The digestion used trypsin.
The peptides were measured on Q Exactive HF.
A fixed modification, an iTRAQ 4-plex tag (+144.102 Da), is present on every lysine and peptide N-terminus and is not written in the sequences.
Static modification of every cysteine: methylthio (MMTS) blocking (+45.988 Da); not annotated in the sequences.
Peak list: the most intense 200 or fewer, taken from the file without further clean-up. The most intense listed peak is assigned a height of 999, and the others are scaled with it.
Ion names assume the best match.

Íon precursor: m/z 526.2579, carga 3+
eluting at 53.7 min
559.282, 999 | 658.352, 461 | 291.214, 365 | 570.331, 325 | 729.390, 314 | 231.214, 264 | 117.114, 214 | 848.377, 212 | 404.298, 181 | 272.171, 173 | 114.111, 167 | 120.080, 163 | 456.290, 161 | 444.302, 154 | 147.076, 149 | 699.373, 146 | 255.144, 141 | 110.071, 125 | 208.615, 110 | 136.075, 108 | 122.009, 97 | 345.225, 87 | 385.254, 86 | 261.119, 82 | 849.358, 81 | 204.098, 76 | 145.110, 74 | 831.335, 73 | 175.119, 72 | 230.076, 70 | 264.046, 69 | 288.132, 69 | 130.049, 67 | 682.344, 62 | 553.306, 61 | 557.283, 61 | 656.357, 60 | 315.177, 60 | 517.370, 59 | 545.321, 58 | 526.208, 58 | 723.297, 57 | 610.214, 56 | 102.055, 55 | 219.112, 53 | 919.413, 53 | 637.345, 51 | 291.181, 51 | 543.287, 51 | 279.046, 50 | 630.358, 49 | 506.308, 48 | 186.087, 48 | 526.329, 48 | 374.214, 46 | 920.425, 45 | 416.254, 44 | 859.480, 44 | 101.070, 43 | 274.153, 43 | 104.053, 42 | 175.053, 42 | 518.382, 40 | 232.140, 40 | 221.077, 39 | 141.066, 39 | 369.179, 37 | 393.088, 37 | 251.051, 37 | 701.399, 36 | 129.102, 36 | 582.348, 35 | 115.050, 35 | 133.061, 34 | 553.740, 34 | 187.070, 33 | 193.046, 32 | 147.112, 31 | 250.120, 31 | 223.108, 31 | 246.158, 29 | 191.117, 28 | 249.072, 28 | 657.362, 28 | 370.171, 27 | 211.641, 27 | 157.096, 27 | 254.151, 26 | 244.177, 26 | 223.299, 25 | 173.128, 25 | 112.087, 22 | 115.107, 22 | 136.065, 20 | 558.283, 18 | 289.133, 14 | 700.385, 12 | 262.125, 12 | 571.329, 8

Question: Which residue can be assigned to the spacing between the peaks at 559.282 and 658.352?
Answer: For a gap of 99.070, the match is valine (V), with residue mass 99.068.

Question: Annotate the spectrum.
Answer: 102.055 E immonium; 112.087 R-NH3 immonium; 114.111 tag reporter; 115.107 tag reporter; 117.114 tag reporter; 145.110 tag ion; 175.119 y1+; 186.087 int NA; 246.158 a1+; 251.051 int CE-CO; 255.144 y2-NH3+; 272.171 y2+; 274.153 b1+; 279.046 int CE; 385.254 y3+; 393.088 int CEN; 456.290 y4+; 553.306 y5-NH3+; 559.282 b4+; 570.331 y5+; 571.329 y5+ M+1; 630.358 a5+; 658.352 b5+; 682.344 y6-NH3+; 699.373 y6+; 729.390 b6+; 831.335 y7-NH3+; 848.377 y7+; 919.413 y8+

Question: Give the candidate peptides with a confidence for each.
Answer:
#1 EGLN(deam)VACENALPR, fairly confident

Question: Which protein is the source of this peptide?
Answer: Beta-amylase (TRITD_4Bv1G206310, A0A9R0TID2, Triticum turgidum), residues 372 to 384 (not unique: other genes encoding it, 2).

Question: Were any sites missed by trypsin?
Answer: None present.

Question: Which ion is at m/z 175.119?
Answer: The annotation at m/z 175.119 is y1+, which stands for the last residue (R), charge 1+.

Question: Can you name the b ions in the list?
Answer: b1, b4, b5 and b6.